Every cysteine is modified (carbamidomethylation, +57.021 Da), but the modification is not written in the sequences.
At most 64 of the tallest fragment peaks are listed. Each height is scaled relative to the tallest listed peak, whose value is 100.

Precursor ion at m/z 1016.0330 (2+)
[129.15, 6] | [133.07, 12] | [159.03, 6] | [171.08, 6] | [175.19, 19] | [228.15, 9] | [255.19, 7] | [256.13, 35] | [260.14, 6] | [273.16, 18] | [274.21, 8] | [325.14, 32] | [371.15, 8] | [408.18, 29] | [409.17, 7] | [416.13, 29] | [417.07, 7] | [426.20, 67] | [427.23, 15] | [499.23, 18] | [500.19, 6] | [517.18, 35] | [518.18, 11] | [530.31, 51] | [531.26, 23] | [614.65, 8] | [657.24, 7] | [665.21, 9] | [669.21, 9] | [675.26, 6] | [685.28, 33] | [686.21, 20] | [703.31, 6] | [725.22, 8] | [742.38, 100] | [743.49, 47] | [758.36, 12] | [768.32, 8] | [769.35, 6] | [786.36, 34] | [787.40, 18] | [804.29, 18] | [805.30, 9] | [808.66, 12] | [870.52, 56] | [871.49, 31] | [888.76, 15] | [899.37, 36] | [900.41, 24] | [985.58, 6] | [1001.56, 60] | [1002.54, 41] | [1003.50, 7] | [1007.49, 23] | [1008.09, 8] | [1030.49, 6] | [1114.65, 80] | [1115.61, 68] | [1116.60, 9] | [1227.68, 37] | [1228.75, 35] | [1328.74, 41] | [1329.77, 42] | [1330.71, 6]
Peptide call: (+27.99)-NLCTWTILMKPDQKVR (about even)
Measured neutral mass: 2030.051 Da
What each peak is:
Imm-W	159.03
y1	175.19
a2	228.15
b2	256.13
y2	274.21
b3	416.13
b3 isotope	417.07
b4-H2O	499.23
b4	517.18
b4 isotope	518.18
y4	530.31
y4 isotope	531.26
y10^2+	614.65
y11^2+	665.21
a5	675.26
b5-H2O	685.28
b5	703.31
y6	742.38
y6 isotope	743.49
y12^2+	758.36
b6-H2O	786.36
b6-H2O isotope	787.40
b6	804.29
b6 isotope	805.30
y13^2+	808.66
y7	870.52
y7 isotope	871.49
y14^2+	888.76
b7-H2O	899.37
y8	1001.56
y8 isotope	1002.54
b8	1030.49
y9	1114.65
y9 isotope	1115.61
y10	1227.68
y10 isotope	1228.75
y11	1328.74
y11 isotope	1329.77

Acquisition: Sample origin: Sus scrofa domesticus. Extracellular vesicles isolated by differential ultracentrifugation and 0.22 µm filtration; lysed in 8 M urea, trypsin digested; nano-LC C18 75 min gradient on UltiMate 3000 coupled to Orbitrap Fusion Lumos, positive mode, data-dependent acquisition. The sample: strain: Duroc; material: seminal plasma extracellular vesicles; method: nano-LC C18, Orbitrap Fusion Lumos, positive mode, data-dependent acquisition. Digested with trypsin. For these spectra the fragmentation method was HCD. The fragment scans are low resolution (about ±0.5 m/z).